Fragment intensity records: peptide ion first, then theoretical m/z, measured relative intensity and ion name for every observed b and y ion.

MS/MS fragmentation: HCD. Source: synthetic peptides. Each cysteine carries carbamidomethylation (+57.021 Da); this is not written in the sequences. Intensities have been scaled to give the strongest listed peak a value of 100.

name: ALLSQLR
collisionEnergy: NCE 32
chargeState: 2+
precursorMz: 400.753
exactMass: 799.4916
x: [175.12, 185.13, 288.20, 416.26, 503.29, 616.38, 729.46]
I: [17, 24, 4, 8, 65, 100, 4]
label: ["y1", "b2", "y2", "y3", "y4", "y5", "y6"]

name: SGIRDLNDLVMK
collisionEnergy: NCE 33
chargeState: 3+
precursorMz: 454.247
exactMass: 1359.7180
x: [145.06, 147.11, 265.14, 278.15, 377.22, 378.70, 414.25, 436.22, 490.31, 529.27, 552.30, 605.33, 608.84, 637.35, 642.36, 719.38, 756.40, 871.43, 984.51]
I: [20, 85, 14, 100, 57, 3, 5, 13, 27, 51, 17, 35, 19, 31, 36, 13, 13, 59, 9]
label: ["b2", "y1", "b5++", "y2", "y3", "b7++", "b4", "b8++", "y4", "b5", "y9++", "y5", "y10++", "y11++", "b6", "y6", "b7", "b8", "b9"]

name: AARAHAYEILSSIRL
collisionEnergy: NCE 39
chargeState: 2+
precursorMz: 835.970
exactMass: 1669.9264
x: [132.10, 143.08, 288.20, 299.18, 371.19, 401.29, 435.71, 492.26, 507.28, 575.35, 578.32, 688.44, 741.38, 770.42, 801.52, 870.42, 930.56, 983.51, 1093.63, 1096.59, 1164.66, 1301.72, 1372.76]
I: [11, 18, 14, 36, 18, 9, 100, 47, 17, 14, 18, 24, 11, 14, 17, 47, 9, 17, 26, 11, 48, 14, 26]
label: ["y1", "b2", "y2", "b3", "b7++", "y3", "b8++", "b9++", "b5", "y5", "b6", "y6", "b7", "b14++", "y7", "b8", "y8", "b9", "y9", "b10", "y10", "y11", "y12"]

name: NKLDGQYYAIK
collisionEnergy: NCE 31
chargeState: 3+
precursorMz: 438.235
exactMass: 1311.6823
x: [147.11, 243.15, 247.65, 260.20, 331.23, 356.23, 471.26, 494.30, 528.28, 656.34, 657.36, 819.40, 957.47]
I: [100, 22, 11, 68, 94, 18, 25, 98, 23, 32, 65, 5, 3]
label: ["y1", "b2", "y4++", "y2", "y3", "b3", "b4", "y4", "b5", "b6", "y5", "b7", "y8"]

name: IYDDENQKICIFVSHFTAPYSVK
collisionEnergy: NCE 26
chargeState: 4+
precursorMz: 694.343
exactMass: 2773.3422
x: [147.11, 246.18, 277.15, 333.21, 392.18, 525.27, 568.79, 593.33, 618.32, 664.37, 675.69, 691.86, 713.71, 748.40, 756.72, 765.41, 795.06, 828.42, 833.41, 884.96, 887.76, 912.48, 949.01, 1006.45, 1049.54, 1091.52, 1136.57]
I: [4, 1, 15, 1, 1, 4, 4, 3, 2, 2, 3, 4, 3, 4, 5, 8, 15, 12, 100, 6, 70, 7, 2, 2, 2, 1, 3]
label: ["y1", "y2", "b2", "y3", "b3", "y9++", "y10++", "y5", "y11++", "y6", "y17+++", "y12++", "y18+++", "y13++", "y19+++", "y7", "y20+++", "y14++", "y21+++", "y15++", "y22+++", "y8", "y16++", "b8", "y9", "b18++", "y10"]

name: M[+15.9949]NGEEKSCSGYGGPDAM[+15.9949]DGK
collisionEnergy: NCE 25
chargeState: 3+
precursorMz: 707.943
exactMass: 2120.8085
x: [147.11, 204.13, 262.09, 319.11, 319.16, 375.16, 403.67, 432.18, 448.15, 466.20, 476.68, 513.71, 537.23, 542.22, 548.71, 577.19, 585.74, 630.24, 652.26, 658.75, 665.76, 687.26, 705.29, 749.31, 773.32, 792.32, 793.30, 806.33, 828.82, 837.84, 863.36, 902.36, 930.87, 952.35, 987.89, 1026.42, 1039.38, 1083.44, 1096.40, 1170.47, 1259.47, 1316.49, 1373.51]
I: [2, 9, 23, 5, 8, 39, 21, 20, 5, 5, 5, 15, 10, 6, 8, 7, 5, 30, 3, 13, 3, 31, 2, 45, 6, 2, 3, 32, 2, 13, 100, 9, 35, 4, 9, 11, 5, 9, 16, 5, 7, 3, 3]
label: ["y1", "y2", "b2", "b3", "y3", "y7++", "y8++", "y9++", "b4", "y4", "b8++", "y10++", "y5", "y11++", "b10++", "b5", "y12++", "b11++", "y6", "b12++", "y13++", "b13++", "b6", "y7", "y15++", "b7", "b15++", "y8", "b16++", "y16++", "y9", "y17++", "y18++", "b8", "y19++", "y10", "b9", "y11", "b10", "y12", "b11", "b12", "b13"]

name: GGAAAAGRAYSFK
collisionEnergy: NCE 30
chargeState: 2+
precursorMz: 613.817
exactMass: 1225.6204
x: [115.05, 147.11, 186.09, 257.12, 294.18, 328.16, 342.18, 381.21, 399.20, 414.72, 423.71, 450.24, 467.23, 485.76, 521.28, 540.76, 544.28, 556.80, 585.31, 612.32, 615.31, 683.36, 828.44, 846.42, 899.47, 933.45, 970.51, 1041.55, 1080.52, 1112.58]
I: [4, 100, 100, 86, 64, 61, 2, 50, 21, 3, 3, 18, 8, 48, 86, 1, 13, 57, 24, 14, 10, 15, 63, 39, 96, 61, 88, 27, 59, 2]
label: ["b2", "y1", "b3", "b4", "y2", "b5", "b9++", "y3", "b6", "y7++", "b10++", "y8++", "b11++", "y9++", "y10++", "b12++", "y4", "y11++", "y12++", "b8", "y5", "b9", "y7", "b10", "y8", "b11", "y9", "y10", "b12", "y11"]

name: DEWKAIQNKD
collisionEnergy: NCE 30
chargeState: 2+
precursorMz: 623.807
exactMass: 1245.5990
x: [134.04, 245.08, 262.14, 376.18, 408.73, 431.16, 501.77, 504.24, 557.29, 559.25, 566.29, 617.33, 630.29, 688.36, 743.37, 816.46, 871.43, 985.47, 1002.54]
I: [4, 53, 44, 44, 11, 32, 100, 31, 22, 16, 41, 34, 51, 89, 43, 57, 24, 21, 24]
label: ["y1", "b2", "y2", "y3", "y7++", "b3", "y8++", "y4", "b9++", "b4", "y9++", "y5", "b5", "y6", "b6", "y7", "b7", "b8", "y8"]

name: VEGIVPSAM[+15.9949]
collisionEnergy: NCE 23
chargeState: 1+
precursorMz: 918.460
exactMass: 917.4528
x: [399.22, 421.18, 498.29, 520.24, 682.38, 690.35, 753.41]
I: [5, 100, 8, 9, 2, 2, 7]
label: ["b4", "y4", "b5", "y5", "b7", "y7", "b8"]

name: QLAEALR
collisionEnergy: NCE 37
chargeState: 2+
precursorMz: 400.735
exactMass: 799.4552
x: [175.12, 242.15, 288.20, 313.19, 359.24, 488.28, 559.32, 672.40]
I: [76, 2, 17, 1, 62, 39, 100, 11]
label: ["y1", "b2", "y2", "b3", "y3", "y4", "y5", "y6"]

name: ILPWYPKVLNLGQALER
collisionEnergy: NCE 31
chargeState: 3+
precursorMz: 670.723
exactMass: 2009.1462
x: [175.12, 227.18, 304.16, 393.73, 417.25, 488.28, 556.82, 616.34, 620.87, 669.40, 673.36, 750.93, 786.45, 843.97, 892.50, 900.49, 1013.57, 1112.64, 1337.80, 1500.85]
I: [10, 27, 4, 3, 10, 28, 4, 17, 10, 78, 72, 90, 22, 35, 100, 21, 18, 12, 22, 3]
label: ["y1", "b2", "y2", "y7++", "y3", "y4", "y10++", "y5", "y11++", "y12++", "y6", "y13++", "y7", "y14++", "y15++", "y8", "y9", "y10", "b11", "y13"]

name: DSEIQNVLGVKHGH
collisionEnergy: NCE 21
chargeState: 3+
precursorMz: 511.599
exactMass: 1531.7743
x: [156.08, 203.07, 213.10, 317.67, 332.11, 350.16, 374.22, 423.75, 445.19, 478.25, 480.77, 544.80, 601.34, 634.34, 665.86, 687.29, 709.38, 747.43, 786.36]
I: [4, 22, 2, 7, 27, 1, 5, 4, 10, 2, 28, 97, 100, 6, 71, 1, 3, 5, 2]
label: ["y1", "b2", "y2", "y6++", "b3", "y3", "y7++", "y8++", "b4", "y4", "y9++", "y10++", "y11++", "y6", "y12++", "b6", "y13++", "y7", "b7"]

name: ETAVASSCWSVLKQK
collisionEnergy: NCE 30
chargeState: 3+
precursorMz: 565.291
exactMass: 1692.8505
x: [147.11, 231.10, 275.17, 302.13, 403.27, 516.35, 524.78, 568.30, 611.82, 615.42, 647.33, 696.87, 702.45, 732.39, 888.53, 1048.56, 1135.59, 1293.66]
I: [13, 3, 6, 2, 10, 9, 8, 20, 42, 6, 100, 21, 15, 16, 12, 5, 5, 2]
label: ["y1", "b2", "y2", "b3", "y3", "y4", "y8++", "y9++", "y10++", "y5", "y11++", "y12++", "y6", "y13++", "y7", "y8", "y9", "y11"]